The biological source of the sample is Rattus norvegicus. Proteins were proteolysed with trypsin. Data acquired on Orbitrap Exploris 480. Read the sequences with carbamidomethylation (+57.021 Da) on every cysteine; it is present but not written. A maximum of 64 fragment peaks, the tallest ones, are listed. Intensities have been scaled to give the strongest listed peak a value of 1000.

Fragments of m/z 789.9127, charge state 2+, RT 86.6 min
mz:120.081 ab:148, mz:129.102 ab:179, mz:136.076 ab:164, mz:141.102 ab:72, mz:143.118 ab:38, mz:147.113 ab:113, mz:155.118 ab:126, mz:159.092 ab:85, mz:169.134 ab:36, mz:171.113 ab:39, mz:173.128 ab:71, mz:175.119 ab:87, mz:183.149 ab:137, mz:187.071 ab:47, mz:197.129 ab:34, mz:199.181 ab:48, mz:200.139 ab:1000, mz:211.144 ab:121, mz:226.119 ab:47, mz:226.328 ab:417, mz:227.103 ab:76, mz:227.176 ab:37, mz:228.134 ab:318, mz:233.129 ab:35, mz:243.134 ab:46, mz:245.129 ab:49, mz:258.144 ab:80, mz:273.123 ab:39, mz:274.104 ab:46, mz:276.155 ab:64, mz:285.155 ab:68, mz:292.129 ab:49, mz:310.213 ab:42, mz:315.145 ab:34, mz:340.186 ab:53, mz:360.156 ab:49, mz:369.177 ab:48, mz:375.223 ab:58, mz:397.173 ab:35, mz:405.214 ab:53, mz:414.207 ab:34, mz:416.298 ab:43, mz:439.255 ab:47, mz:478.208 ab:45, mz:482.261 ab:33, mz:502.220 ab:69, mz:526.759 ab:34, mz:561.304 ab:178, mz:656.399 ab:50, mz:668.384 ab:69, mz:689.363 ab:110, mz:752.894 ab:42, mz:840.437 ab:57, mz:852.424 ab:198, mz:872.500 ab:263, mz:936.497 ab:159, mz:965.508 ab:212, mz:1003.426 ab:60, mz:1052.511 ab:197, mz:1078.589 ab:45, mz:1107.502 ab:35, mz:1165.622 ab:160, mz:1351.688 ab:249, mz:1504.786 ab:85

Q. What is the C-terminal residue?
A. K (lysine).

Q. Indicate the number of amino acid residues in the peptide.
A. 13 residues long.

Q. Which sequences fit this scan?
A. NIGESILYQWVEK [99%]

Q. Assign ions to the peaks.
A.
* 147.113 = y1
* 276.155 = y2
* 375.223 = y3
* 561.304 = y4
* 689.363 = y5
* 852.424 = y6
* 965.508 = y7
* 1078.589 = y8
* 1165.622 = y9
* 1351.688 = y11
* 228.134 = b2
* 285.155 = b3
* 129.102 = y1-H2O
* 258.144 = y2-H2O
* 397.173 = b4-NH3
* 200.139 = a2
* 143.118 = int(IG-CO)
* 171.113 = int(IG)
* 187.071 = int(GE)
* 199.181 = int(IL-CO)
* 227.176 = int(IL)
* 274.104 = int(GES)
* 292.129 = int(YQ)
* 315.145 = int(QW)
* 405.214 = int(LYQ)
* 478.208 = int(YQW)
* 136.076 = immonium Y
* 159.092 = immonium W